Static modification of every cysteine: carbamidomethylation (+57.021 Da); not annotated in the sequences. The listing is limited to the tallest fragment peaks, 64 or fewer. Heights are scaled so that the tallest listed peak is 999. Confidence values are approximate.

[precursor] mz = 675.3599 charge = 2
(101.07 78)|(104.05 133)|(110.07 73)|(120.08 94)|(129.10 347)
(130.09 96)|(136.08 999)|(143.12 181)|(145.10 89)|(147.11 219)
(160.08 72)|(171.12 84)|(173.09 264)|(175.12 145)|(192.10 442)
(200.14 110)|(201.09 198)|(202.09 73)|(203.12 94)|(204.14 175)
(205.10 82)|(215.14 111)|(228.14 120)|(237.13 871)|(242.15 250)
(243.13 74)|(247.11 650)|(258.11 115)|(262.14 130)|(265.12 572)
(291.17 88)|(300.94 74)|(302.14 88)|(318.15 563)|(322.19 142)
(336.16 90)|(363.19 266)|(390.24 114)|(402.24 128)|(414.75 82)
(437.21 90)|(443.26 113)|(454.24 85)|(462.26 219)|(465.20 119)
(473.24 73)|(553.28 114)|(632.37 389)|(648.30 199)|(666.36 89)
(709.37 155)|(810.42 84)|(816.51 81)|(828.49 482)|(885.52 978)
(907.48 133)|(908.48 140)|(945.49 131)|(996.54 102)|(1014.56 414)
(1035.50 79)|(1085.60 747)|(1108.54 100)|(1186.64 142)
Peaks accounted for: 129.10: y1-H2O, 130.09: y1-NH3, 136.08: imm Y, 143.12: int GL-CO, 145.10: int TA-CO, 147.11: y1, 171.12: int GL, 173.09: int TA, 201.09: int AE, 237.13: a2, 247.11: b2-H2O, 258.11: int AEG, 262.14: y2, 265.12: b2, 302.14: int TAE, 318.15: b3-H2O, 336.16: b3, 363.19: y3, 414.75: y8^2, 437.21: a4, 443.26: y9^2, 462.26: y4, 465.20: b4, 632.37: y6, 666.36: parent-H2O^2, 828.49: y8, 885.52: y9, 996.54: y10-H2O, 1014.56: y10, 1085.60: y11, 1186.64: y12
Hits:
#1 YTAEGPVGLVTDK: 99%
Molecular formula: C60H96N14O21
Theoretical neutral mass: 1348.6874 Da
Error: +13.2 ppm
Matched intensity: 71%
Bond coverage: 10 of 12
Residues whose order the peaks leave open: P6-V7, G8-L9

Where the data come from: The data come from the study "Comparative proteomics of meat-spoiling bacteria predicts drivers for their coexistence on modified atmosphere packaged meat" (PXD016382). Recorded for this sample: material: bacterial cells; medium: meat simulation medium; time: exponential growth phase. The protease here was trypsin. The fragmentation method was HCD, and the measurements were made on Q Exactive HF-X.